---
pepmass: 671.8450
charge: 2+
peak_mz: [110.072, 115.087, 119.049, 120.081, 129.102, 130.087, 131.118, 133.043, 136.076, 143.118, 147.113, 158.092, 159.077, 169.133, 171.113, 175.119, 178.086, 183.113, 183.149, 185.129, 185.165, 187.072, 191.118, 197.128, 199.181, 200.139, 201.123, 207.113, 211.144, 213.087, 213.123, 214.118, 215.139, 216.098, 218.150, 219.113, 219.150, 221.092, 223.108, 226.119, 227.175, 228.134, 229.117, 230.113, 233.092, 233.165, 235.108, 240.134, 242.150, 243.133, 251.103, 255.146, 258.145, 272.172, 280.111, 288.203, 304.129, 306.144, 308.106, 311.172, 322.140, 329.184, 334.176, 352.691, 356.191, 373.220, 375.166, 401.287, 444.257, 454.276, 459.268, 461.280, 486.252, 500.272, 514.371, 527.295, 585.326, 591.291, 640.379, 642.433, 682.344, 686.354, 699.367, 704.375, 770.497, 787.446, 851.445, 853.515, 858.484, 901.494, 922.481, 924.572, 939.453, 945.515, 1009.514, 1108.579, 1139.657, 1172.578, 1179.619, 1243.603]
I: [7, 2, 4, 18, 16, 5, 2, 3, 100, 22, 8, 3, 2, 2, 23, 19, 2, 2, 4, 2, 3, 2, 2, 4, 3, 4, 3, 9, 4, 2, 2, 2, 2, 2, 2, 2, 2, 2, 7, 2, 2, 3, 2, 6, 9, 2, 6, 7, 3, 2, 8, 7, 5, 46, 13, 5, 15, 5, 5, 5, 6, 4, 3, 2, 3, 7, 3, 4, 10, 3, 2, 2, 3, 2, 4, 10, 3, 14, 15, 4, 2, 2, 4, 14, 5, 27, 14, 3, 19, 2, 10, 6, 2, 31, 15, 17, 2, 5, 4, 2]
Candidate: VAYSAFLM[+15.9949]ATPR
P(correct): 0.99
Mass error: +0.3 ppm; Cleavages seen: 10 of 11; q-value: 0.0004; Neutral mass: 1341.675 Da; Stretches of unproven order: V1-A2
Fragment ions: 120.08 [immonium F] | 136.08 [immonium Y] | 143.12 [a2] | 158.09 [y1-NH3] | 159.08 [int. SA] | 171.11 [b2] | 175.12 [y1] | 191.12 [int. AF-CO] | 207.11 [int. AY-CO] | 219.11 [int. AF] | 223.11 [int. YS-CO] | 233.09 [int. YS-H2O] | 235.11 [int. AY] | 251.10 [int. YS] | 255.15 [y2-NH3] | 272.17 [y2] | 304.13 [int. AYS-H2O] | 306.14 [int. SAF] | 322.14 [int. AYS] | 334.18 [b3] | 352.69 [y6++] | 356.19 [y3-NH3] | 373.22 [y3] | 444.26 [y4] | 527.30 [y5-CH4SO] | 591.29 [y5] | 640.38 [y6-CH4SO] | 704.38 [y6] | 787.45 [y7-CH4SO] | 851.45 [y7] | 858.48 [y8-CH4SO] | 922.48 [y8] | 945.52 [y9-CH4SO] | 1009.51 [y9] | 1108.58 [y10-CH4SO] | 1172.58 [y10] | 1179.62 [y11-CH4SO]

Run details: Species in the dataset: Spodoptera frugiperda and Trichoplusia ni. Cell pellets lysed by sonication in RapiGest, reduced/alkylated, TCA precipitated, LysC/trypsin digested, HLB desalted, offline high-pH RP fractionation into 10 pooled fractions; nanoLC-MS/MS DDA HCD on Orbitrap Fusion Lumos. Conditions of this sample: strain: Sf21; material: cells; extract: tryptic peptides, high pH reversed-phase prefractionated; method: MaxQuant Andromeda peak list, HCD FTMS. Protease used: trypsin. Fragment m/z values are singly charged equivalents where a charge could be assigned, and as recorded otherwise.